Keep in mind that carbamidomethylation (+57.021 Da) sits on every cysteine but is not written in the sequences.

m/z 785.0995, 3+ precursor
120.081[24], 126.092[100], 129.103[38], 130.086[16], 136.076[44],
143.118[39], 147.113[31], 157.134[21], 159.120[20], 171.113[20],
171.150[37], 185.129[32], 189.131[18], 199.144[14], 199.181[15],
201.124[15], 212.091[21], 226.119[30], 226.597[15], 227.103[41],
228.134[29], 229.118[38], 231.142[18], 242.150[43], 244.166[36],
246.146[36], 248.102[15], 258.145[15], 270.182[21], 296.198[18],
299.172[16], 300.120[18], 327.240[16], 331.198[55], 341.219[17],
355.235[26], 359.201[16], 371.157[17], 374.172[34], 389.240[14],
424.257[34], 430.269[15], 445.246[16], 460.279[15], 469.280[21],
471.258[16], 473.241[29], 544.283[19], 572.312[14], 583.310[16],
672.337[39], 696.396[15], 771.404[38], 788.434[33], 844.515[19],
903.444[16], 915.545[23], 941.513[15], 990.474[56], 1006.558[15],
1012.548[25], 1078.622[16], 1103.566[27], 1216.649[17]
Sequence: LAGISIPSDAVILLSEQTDVSPK, almost certain, 99%
Modified residues: none | Precursor error: -0.9 ppm | Order not shown by the fragments: L1-A2, S5-I12, E16-D19
Explained peaks:
ion	m/z
y1-H2O	129.103
y1-NH3	130.086
y1	147.113
a2	157.134
b2	185.129
b3	242.150
y2	244.166
GIS internal	258.145
PSD internal	300.120
a4	327.240
y3	331.198
b4	355.235
PSDA internal	371.157
b5-H2O	424.257
y4	430.269
PSDAVI internal	583.310
y8	903.444
y9	990.474
b11-H2O	1006.558
y10	1103.566
y11	1216.649

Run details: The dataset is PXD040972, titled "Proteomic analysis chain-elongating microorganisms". Recorded for this sample: organism: Clostridium kluyveri-dominated enrichment culture; material: cell pellet; medium: mineral medium. Proteolysis: trypsin. How were the spectra acquired? On Q Exactive, using HCD.